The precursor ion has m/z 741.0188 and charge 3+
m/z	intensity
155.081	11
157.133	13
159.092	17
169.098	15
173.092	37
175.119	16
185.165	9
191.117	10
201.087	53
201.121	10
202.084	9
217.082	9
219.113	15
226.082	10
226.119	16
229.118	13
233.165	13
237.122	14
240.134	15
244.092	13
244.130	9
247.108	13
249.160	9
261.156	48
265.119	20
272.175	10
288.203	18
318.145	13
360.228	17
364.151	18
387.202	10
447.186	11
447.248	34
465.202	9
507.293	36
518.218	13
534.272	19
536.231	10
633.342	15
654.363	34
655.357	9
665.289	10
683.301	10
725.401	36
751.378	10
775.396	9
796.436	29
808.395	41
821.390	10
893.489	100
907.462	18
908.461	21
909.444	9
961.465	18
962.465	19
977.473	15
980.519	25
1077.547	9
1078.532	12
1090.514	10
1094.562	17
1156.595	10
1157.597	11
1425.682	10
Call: AEYTAFLDSENSPAAFFVNK [almost certain, 99%]
Matched intensity: 65%
Bonds covered: 14 of 19
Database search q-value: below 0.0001
Measured neutral mass: 2220.035 Da
Residues whose order the peaks leave open: A1-E2, L7-E10, N19-K20
Peak assignments:
ion	m/z
internal PA	169.098
a2	173.092
internal AF-CO	191.117
b2	201.087
internal NS	202.084
internal SE	217.082
internal AF	219.113
internal EN-H2O	226.082
internal LD	229.118
internal YT-CO	237.122
internal PAA	240.134
internal EN	244.092
y2-NH3	244.130
internal YT-H2O	247.108
y2	261.156
internal YT	265.119
y3	360.228
b3	364.151
internal PAAF	387.202
b4-H2O	447.186
y8 2+	447.248
b4	465.202
y4	507.293
internal PAAFF	534.272
b5	536.231
internal PAAFFV	633.342
y5	654.363
b6-H2O	665.289
b6	683.301
y6	725.401
y7	796.436
y8	893.489
y9	980.519
y10-NH3	1077.547
y10	1094.562

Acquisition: Species sampled: Maribacter sp. MAR_2009_72. Experimental condition: strain: MAR_2009_72 (DSM 29384); material: cells; medium: HaHa_100V with 0.3 g/L casamino acids; treatment: galactose; dose: 2 g/L; time: harvest at OD600 0.25. The protease here was trypsin. The mass spectrometer used was Q Exactive HF, with HCD as the fragmentation method.